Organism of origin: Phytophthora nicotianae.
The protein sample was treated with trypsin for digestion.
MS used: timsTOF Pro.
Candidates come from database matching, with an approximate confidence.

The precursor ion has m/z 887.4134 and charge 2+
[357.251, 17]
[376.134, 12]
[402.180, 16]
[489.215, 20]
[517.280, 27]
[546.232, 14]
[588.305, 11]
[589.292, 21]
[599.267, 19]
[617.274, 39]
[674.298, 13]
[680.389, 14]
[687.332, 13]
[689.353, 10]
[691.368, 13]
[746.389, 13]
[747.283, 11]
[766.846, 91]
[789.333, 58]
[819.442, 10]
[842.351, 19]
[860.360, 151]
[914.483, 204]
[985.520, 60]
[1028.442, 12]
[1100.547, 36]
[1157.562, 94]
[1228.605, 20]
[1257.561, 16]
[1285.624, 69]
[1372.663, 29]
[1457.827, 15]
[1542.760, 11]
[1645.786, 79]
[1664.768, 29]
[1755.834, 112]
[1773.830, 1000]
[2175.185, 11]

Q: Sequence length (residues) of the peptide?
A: The peptide is 19 residues long.

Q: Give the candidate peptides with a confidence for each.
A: GAIC[Carbamidomethyl]SGAGDAPAGTAC[Carbamidomethyl]PLK, 0.99

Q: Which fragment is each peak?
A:
m/z 357.251: y3+
m/z 402.180: b4+
m/z 489.215: b5+
m/z 517.280: y4+
m/z 546.232: b6+
m/z 599.267: b7-H2O+
m/z 617.274: b7+
m/z 674.298: b8+
m/z 746.389: y7+
m/z 766.846: y16++
m/z 789.333: b9+
m/z 842.351: b10-H2O+
m/z 860.360: b10+
m/z 914.483: y9+
m/z 985.520: y10+
m/z 1028.442: b12+
m/z 1100.547: y11+
m/z 1157.562: y12+
m/z 1228.605: y13+
m/z 1257.561: b15+
m/z 1285.624: y14+
m/z 1372.663: y15+
m/z 1645.786: y17+
m/z 1773.830: parent+

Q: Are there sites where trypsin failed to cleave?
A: No.

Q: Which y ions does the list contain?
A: y3, y4, y7, y9, y10, y11, y12, y13, y14, y15, y16 and y17.

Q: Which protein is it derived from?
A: Uncharacterized protein (L915_15067, W2G7Z7), residues 39 to 57; it is shared, with other genes numbering 6.

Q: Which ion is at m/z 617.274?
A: m/z 617.274 = b7+; the first 7 residues (GAICSGA), charge 1+.